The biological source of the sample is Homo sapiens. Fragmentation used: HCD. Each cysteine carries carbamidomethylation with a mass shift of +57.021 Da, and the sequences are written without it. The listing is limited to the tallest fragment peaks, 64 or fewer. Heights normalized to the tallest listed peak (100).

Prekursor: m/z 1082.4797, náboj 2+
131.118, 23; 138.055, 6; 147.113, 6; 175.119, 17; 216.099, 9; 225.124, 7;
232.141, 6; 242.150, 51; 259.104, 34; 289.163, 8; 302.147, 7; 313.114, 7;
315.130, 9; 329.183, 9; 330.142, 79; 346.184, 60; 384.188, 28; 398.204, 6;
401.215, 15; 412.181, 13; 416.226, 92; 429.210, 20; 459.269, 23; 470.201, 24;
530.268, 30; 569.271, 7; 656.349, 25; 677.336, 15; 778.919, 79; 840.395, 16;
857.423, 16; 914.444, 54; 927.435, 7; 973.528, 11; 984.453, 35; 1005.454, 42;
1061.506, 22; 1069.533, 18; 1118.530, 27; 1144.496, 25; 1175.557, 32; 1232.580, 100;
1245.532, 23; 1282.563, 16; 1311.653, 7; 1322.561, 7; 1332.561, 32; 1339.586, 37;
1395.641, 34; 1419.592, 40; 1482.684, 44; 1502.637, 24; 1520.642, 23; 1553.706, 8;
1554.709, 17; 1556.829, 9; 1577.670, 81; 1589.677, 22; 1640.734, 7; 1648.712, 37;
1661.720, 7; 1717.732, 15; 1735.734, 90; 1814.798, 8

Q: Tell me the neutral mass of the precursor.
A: Result 2162.945 Da; calc: (m/z − 1.00728) × 2.

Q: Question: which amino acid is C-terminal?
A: Residue: arginine (R).

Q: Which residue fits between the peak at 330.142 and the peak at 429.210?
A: The difference is 99.068, which corresponds to valine (V), residue mass 99.068.

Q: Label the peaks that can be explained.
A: y1 +R (175.12), y4 +PGS (416.23), y5 +N (530.27), y6 +F (677.34), y7 +Y (840.40), y8 +S (927.44), y9 +G (984.45), y10 +C (1144.50), y11 +T (1245.53), y12 +S (1332.56), y13 +S (1419.59), y14 +T (1520.64), y15 +G (1577.67), y16 +A (1648.71), y17 +S (1735.73), b3 +SGN (259.10), b4 +A (330.14), b5 +V (429.21), y3-NH3 (302.15), y14-H2O (1502.64), y17-H2O (1717.73), b4-NH3 (313.11), b5-NH3 (412.18), b7-H2O (569.27), a5 (401.22), internal-SAG (216.10), internal-AVSA (329.18)

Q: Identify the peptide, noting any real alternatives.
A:
* SGNAVSAGTSSTCGSYFNPGSR 99%